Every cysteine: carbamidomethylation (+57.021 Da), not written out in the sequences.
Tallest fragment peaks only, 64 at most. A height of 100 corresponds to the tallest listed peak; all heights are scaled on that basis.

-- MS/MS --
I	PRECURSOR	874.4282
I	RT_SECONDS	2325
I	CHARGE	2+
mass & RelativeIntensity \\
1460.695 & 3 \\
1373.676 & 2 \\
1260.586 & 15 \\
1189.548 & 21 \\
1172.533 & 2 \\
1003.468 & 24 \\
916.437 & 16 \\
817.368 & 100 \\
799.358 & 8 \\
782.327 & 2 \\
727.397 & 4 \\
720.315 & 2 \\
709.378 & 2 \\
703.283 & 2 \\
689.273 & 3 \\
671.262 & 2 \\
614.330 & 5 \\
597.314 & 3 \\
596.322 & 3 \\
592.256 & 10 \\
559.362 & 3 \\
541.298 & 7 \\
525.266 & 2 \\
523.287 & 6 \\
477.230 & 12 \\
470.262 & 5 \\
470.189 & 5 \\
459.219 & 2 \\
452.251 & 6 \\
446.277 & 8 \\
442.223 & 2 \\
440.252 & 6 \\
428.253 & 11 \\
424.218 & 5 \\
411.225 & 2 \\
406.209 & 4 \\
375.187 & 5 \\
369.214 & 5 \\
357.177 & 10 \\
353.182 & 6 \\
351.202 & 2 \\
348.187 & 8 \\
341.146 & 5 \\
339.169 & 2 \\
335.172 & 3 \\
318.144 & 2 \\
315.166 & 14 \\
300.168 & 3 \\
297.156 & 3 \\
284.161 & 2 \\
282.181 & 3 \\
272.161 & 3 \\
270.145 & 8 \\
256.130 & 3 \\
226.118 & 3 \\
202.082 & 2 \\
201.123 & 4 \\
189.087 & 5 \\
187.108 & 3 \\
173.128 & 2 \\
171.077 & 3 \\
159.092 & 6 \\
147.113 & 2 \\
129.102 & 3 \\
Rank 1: TSVSLAWSVPQDEGGSK
Est. probability: 0.99
Mods: none
Formula: C75H118N20O28
Error: -0.3 ppm
Explained intensity: 70%
Cleavages seen: 13 of 16
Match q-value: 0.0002
Order not fixed by the main ion series: T1-S2, G14-S16
Annotated peaks: [(129.102, "y1-H2O"), (147.113, "y1"), (159.092, "imm W"), (171.077, "b2-H2O"), (173.128, "internal SL-CO"), (187.108, "internal SV"), (189.087, "b2"), (201.123, "internal SL"), (202.082, "internal GGS"), (226.118, "internal PQ"), (270.145, "b3-H2O"), (272.161, "internal SLA"), (284.161, "internal SVP"), (341.146, "internal PQD"), (348.187, "y4"), (357.177, "b4-H2O"), (375.187, "b4"), (459.219, "y5-H2O"), (470.189, "internal PQDE"), (470.262, "b5-H2O"), (477.230, "y5"), (541.298, "b6-H2O"), (592.256, "y6"), (703.283, "y7-NH3"), (720.315, "y7"), (799.358, "y8-H2O"), (817.368, "y8"), (916.437, "y9"), (1003.468, "y10"), (1189.548, "y11"), (1260.586, "y12"), (1373.676, "y13"), (1460.695, "y14")]

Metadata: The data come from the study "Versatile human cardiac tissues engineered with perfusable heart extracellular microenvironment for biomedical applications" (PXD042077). The sample under study is from Sus scrofa domesticus. Sample details: material: decellularized heart extracellular matrix hydrogel. Digestion of the proteins employed trypsin. Acquisition: HCD on Q Exactive HF.